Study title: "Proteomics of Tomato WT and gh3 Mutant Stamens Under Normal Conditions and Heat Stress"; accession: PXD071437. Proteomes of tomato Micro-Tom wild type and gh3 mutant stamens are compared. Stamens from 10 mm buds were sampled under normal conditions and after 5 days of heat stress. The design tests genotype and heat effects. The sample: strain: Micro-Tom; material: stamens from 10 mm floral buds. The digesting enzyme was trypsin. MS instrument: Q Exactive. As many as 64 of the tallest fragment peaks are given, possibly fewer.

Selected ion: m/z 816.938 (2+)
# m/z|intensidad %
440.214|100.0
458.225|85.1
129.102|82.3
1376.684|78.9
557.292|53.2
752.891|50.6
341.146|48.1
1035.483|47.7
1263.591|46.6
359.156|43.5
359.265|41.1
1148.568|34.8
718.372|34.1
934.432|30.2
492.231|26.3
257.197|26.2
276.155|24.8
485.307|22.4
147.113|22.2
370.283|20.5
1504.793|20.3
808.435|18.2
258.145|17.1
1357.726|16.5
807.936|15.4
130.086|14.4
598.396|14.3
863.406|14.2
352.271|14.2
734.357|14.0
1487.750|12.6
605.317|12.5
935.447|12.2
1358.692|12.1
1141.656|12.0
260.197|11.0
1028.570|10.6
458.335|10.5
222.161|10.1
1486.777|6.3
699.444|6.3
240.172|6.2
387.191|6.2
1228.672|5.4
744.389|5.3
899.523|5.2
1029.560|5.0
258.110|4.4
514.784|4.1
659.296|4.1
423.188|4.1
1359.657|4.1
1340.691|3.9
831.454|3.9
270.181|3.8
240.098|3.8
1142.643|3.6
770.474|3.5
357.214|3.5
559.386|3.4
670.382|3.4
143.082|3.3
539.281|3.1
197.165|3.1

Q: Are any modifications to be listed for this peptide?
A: No, there is none to report.

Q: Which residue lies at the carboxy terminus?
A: K = lysine.

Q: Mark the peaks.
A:
y1+ 147.11
y2+ 276.16
y4+ 492.23
y5+ 605.32
y6+ 734.36
y7+ 863.41
y8+ 934.43
y9+ 1035.48
y10+ 1148.57
y11+ 1263.59
y12+ 1376.68
y13+ 1504.79
y13++ 752.89
b2+ 257.20
b3+ 370.28
b4+ 485.31
b5+ 598.40
b6+ 699.44
b7+ 770.47
b8+ 899.52
b9+ 1028.57
b9++ 514.78
b10+ 1141.66
b11+ 1228.67
b12+ 1357.73
b13+ 1486.78
y1-H2O+ 129.10
y1-NH3+ 130.09
y2-H2O+ 258.15
y3-H2O+ 387.19
y12-H2O+ 1358.69
y12-NH3+ 1359.66
y13-NH3+ 1487.75
y13-NH3++ 744.39
b2-NH3+ 240.17
b3-H2O+ 352.27
b12-NH3+ 1340.69
precursor-H2O++ 807.94
precursor-NH3++ 808.44
KLD internal 357.21

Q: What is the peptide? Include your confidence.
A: KKLDLTAEELSEEK, probability 99%